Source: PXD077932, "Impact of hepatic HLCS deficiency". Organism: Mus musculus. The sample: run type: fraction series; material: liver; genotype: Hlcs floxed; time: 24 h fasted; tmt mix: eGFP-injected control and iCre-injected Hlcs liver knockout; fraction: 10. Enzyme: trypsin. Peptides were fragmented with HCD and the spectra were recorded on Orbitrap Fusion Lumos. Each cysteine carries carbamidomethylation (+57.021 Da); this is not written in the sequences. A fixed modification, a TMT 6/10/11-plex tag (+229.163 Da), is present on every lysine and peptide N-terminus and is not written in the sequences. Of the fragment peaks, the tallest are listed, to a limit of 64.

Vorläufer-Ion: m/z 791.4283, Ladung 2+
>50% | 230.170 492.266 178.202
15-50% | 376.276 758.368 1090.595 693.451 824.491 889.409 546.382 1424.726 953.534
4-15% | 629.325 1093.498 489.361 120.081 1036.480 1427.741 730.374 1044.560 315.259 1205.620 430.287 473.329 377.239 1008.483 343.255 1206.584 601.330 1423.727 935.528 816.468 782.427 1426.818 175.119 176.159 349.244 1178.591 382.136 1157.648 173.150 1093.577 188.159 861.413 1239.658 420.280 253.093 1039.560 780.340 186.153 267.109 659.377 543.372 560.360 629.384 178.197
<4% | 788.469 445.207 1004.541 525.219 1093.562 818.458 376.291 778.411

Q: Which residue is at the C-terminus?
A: Lysine (K).

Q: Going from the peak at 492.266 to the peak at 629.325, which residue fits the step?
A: Difference 137.059, in line with histidine (H) (residue mass 137.059).

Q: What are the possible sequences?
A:
1) FDHEMFGLK (prob. 99%)

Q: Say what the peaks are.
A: {"120.081": "Imm-F", "230.170": "intact tag", "253.093": "int. DH", "267.109": "int. HE", "349.244": "a1", "376.276": "y1", "377.239": "b1", "382.136": "int. DHE", "445.207": "b5++", "489.361": "y2", "492.266": "b2", "546.382": "y3", "601.330": "a3", "629.325": "b3", "693.451": "y4", "730.374": "a4", "758.368": "b4", "782.427": "prec-H2O++", "824.491": "y5", "861.413": "a5", "889.409": "b5", "935.528": "y6-H2O", "953.534": "y6", "1008.483": "a6", "1036.480": "b6", "1090.595": "y7", "1093.498": "b7", "1178.591": "a8", "1205.620": "y8", "1206.584": "b8"}

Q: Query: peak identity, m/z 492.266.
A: The ion observed at m/z 492.266 is b2. It represents the first 2 residues (FD), charge 1+.

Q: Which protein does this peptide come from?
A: Flavin-containing monooxygenase 5 (Fmo5, P97872), residues 265 to 273.

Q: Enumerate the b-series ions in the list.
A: b1, b2, b3, b4, b5, b6, b7 and b8.

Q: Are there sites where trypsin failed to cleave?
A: Missed cleavages: none.